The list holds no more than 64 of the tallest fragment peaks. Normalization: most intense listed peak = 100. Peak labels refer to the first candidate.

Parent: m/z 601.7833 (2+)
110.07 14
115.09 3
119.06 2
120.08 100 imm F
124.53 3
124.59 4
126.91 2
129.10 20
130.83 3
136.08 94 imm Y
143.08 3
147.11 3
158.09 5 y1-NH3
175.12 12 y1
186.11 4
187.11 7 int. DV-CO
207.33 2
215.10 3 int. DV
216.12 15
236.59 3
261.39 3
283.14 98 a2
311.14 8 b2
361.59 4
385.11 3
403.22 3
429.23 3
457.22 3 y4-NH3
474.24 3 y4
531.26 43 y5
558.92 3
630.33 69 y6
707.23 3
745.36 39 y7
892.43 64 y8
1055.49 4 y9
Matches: {"FYFDVGNNAR": "99%"}
Elemental formula: C55H75N15O16
Theoretical neutral mass: 1201.5516 Da
Mass error: +0.4 ppm
Backbone bonds with an ion: 7 of 9
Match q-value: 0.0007
Species: Exaiptasia diaphana
Neutral mass: 1201.552 Da
Stretches of unproven order: N7-A9

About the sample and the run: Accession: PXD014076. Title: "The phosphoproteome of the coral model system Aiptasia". The analysed material came from Exaiptasia diaphana. Urea lysis, FASP trypsin/Lys-C digestion, high pH reversed-phase fractionation, TiO2 phosphopeptide enrichment, nanoLC on C18 with Q Exactive HF (DDA) or Orbitrap Fusion Lumos (DIA). The digestion used trypsin. Fragments with a clear isotope pattern were recalculated as singly charged ions.